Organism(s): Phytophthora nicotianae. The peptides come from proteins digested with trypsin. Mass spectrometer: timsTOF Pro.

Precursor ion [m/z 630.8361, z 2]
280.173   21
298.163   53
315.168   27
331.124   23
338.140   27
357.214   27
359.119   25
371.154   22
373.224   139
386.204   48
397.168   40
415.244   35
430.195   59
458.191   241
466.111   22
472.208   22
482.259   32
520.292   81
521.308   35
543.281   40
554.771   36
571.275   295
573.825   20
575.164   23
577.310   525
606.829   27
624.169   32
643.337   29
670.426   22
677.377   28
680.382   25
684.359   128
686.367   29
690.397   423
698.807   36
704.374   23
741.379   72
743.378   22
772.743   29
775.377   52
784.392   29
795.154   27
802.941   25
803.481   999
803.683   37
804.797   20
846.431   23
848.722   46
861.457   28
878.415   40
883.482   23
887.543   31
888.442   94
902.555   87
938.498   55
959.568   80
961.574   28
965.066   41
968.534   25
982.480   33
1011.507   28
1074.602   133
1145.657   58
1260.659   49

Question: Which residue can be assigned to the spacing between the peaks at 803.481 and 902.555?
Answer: It works out to 99.074, which fits valine (V) (residue mass 99.068).

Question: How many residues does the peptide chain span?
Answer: 12 residues long.

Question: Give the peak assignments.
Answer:
373.22,y3 +PTR
520.29,y4 +F
577.31,y5 +G
690.40,y6 +L
803.48,y7 +L
902.56,y8 +V
959.57,y9 +G
1074.60,y10 +D
359.12,b4
458.19,b5 +V
571.28,b6 +L
684.36,b7 +L
741.38,b8 +G
888.44,b9 +F
331.12,a4
430.20,a5
543.28,a6
1260.66,precursor

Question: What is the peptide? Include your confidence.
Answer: N(deam)ADGVLLGFPTR
Match confidence: 0.98

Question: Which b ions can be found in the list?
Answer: b4, b5, b6, b7, b8 and b9.

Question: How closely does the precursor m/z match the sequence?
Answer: Theory gives m/z 630.8328; the error is then +5.3 ppm.

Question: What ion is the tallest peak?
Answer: m/z 803.481, ion y7, the last 7 residues (LLGFPTR), charge 1+.